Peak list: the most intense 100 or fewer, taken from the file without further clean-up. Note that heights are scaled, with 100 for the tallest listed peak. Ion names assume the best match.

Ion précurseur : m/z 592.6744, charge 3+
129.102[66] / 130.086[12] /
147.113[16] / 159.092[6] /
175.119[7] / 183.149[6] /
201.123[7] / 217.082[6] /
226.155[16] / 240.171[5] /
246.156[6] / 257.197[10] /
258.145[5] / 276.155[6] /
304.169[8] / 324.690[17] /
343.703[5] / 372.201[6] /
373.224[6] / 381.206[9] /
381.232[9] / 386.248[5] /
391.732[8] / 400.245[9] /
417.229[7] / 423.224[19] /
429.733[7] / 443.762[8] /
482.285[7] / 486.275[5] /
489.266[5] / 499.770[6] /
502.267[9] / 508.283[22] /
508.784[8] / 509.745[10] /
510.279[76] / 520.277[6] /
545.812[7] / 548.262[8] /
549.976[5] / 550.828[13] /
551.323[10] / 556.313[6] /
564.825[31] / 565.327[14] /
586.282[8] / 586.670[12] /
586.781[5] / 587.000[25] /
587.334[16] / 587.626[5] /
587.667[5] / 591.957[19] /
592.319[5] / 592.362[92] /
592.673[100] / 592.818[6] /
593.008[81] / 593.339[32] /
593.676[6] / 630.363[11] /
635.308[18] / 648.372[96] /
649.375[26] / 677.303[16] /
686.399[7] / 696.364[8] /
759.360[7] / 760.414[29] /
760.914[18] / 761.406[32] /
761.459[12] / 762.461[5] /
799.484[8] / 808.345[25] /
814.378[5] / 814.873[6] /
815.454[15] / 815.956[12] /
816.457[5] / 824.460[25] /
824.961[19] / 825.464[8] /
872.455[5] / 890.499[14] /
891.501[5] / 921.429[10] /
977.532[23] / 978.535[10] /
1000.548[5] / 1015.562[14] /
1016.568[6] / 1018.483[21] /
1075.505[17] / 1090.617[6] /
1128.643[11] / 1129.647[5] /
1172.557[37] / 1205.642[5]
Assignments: 147.113 is y1; 276.155 is y2; 423.224 is y3; 648.372 is y5; 324.690 is y5 2+; 761.459 is y6; 381.232 is y6 2+; 890.499 is y7; 977.532 is y8; 489.266 is y8 2+; 1090.617 is y9; 545.812 is y9 2+; 1205.642 is y10; 696.364 is y11 2+; 760.414 is y12 2+; 824.460 is y13 2+; 549.976 is y13 3+; 257.197 is b2; 129.102 is b2 2+; 686.399 is b5; 343.703 is b5 2+; 799.484 is b6; 400.245 is b6 2+; 443.762 is b7 2+; 1015.562 is b8; 508.283 is b8 2+; 1128.643 is b9; 564.825 is b9 2+; 815.454 is b13 2+; 130.086 is y1-NH3; 258.145 is y2-H2O; 630.363 is y5-H2O; 240.171 is b2-NH3; 391.732 is b6-NH3 2+; 499.770 is b8-NH3 2+; 556.313 is b9-NH3 2+; 586.670 is parent-H2O 3+; 587.000 is parent-NH3 3+; 592.673 is parent 3+; 201.123 is internal-LS; 217.082 is internal-SE; 226.155 is internal-PK; 373.224 is internal-PKF; 502.267 is internal-PKFE; 159.092 is imm(W); 508.784 is b8 2+ M+1; 565.327 is b9 2+ M+1; 587.334 is parent-NH3 3+ M+1; 587.667 is parent-NH3 3+ M+2; 593.008 is parent 3+ M+1; 593.339 is parent 3+ M+2; 593.676 is parent 3+ M+3; 649.375 is y5 M+1; 760.914 is y12 2+ M+1; 762.461 is y6 M+1; 815.956 is b13 2+ M+1; 816.457 is b13 2+ M+2; 824.961 is y13 2+ M+1; 825.464 is y13 2+ M+2; 891.501 is y7 M+1; 978.535 is y8 M+1; 1016.568 is b8 M+1; 1129.647 is b9 M+1
Proposed sequence: KKKWDLSELPKFEK
How sure: firm, 99%
Error: +1.8 ppm | Matched intensity: 66% | Bonds covered: 12 of 13 | Taxon: Homo sapiens

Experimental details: Source organism: Homo sapiens. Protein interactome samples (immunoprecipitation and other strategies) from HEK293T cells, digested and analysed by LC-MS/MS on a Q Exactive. The peptides come from proteins digested with trypsin. Frag. method: HCD.